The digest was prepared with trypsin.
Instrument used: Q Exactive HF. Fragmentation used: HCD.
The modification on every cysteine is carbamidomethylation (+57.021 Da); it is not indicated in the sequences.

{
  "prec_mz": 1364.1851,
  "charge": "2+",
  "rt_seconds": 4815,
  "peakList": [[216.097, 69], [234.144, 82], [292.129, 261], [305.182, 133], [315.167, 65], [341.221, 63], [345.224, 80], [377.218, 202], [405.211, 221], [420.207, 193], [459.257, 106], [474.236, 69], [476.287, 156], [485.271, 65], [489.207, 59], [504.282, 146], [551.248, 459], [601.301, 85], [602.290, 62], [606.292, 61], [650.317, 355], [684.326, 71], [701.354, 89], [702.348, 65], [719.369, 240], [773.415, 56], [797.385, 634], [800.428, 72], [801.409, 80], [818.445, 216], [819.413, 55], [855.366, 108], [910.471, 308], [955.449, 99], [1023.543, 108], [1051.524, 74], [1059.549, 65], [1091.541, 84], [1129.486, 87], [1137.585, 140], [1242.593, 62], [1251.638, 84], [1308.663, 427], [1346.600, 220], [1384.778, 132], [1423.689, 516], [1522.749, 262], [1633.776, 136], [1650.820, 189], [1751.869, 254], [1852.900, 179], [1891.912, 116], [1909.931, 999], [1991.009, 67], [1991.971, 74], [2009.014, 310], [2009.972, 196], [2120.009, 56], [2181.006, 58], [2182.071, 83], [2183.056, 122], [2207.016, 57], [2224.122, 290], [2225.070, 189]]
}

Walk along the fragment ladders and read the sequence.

Taking the precursor at m/z 1364.1851 with its charge of 2+, we get a neutral mass of 2726.356 Da.

Starting from water plus a proton (19.018), the y series reads from the C-terminus:
y2 234.144: +215.126 = tentatively K + S, order unknown
y3 305.182: +71.038 = A
y4 420.207: +115.025 = D
y5 551.248: +131.041 = M
y6 650.317: +99.069 = V
y7 797.385: +147.068 = F
y8 910.471: +113.086 = L/I
y9 1023.543: +113.072 = L/I
y10 1137.585: +114.042 = N
y11 1251.638: +114.053 = N
y12 1308.663: +57.025 = G
y13 1423.689: +115.026 = D
y14 1522.749: +99.060 = V
y15 1650.820: +128.071 = Q
y16 1751.869: +101.049 = T
y17 1852.900: +101.031 = T
y18 1909.931: +57.031 = G
y19 2009.014: +99.083 = V
y21 2224.122: +215.108 = tentatively K + S, or N + T, or Q + S, order unknown
Step from the final y ion to the whole peptide (MH+): 503.24 = a gap (residues unknown)

Take a proton (1.007) as the start and read the b series from the N-terminus:
b(n) 292.129: +291.122 = tentatively Q + Y, order unknown
b(n) 405.211: +113.082 = L/I
b(n) 504.282: +99.071 = V
b(n) 719.369: +215.087 = tentatively N + T, or Q + S, order unknown
b(n) 818.445: +99.076 = V

Putting the steps together: [291.122]LV[215.087]VGTTQVDGNNLLFVMDA[215.126]. This is not a full sequence. Leu and Ile weigh the same, so both are written L.

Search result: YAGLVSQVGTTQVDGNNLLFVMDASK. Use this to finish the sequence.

Gap 291.122 -> YAG (291.122)
Gap 215.087 -> SQ (215.091)
Gap 215.126 -> SK (215.127)
Peptide mass: 2726.359 Da (calculated).

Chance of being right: 0.99
Explained peaks: 216.097 [internal SQ]; 234.144 [y2+]; 292.129 [b3+]; 305.182 [y3+]; 315.167 [internal VSQ]; 341.221 [internal NLL]; 377.218 [a4+]; 405.211 [b4+]; 420.207 [y4+]; 476.287 [a5+]; 504.282 [b5+]; 551.248 [y5+]; 650.317 [y6+]; 701.354 [b7-H2O+]; 702.348 [b7-NH3+]; 719.369 [b7+]; 797.385 [y7+]; 800.428 [b8-H2O+]; 801.409 [b8-NH3+]; 818.445 [b8+]; 910.471 [y8+]; 1023.543 [y9+]; 1059.549 [b11-H2O+]; 1137.585 [y10+]; 1251.638 [y11+]; 1308.663 [y12+]; 1423.689 [y13+]; 1522.749 [y14+]; 1633.776 [y15-NH3+]; 1650.820 [y15+]; 1751.869 [y16+]; 1852.900 [y17+]; 1891.912 [y18-H2O+]; 1909.931 [y18+]; 1991.009 [y19-H2O+]; 1991.971 [y19-NH3+]; 2009.014 [y19+]; 2120.009 [y20-NH3+]; 2224.122 [y21+]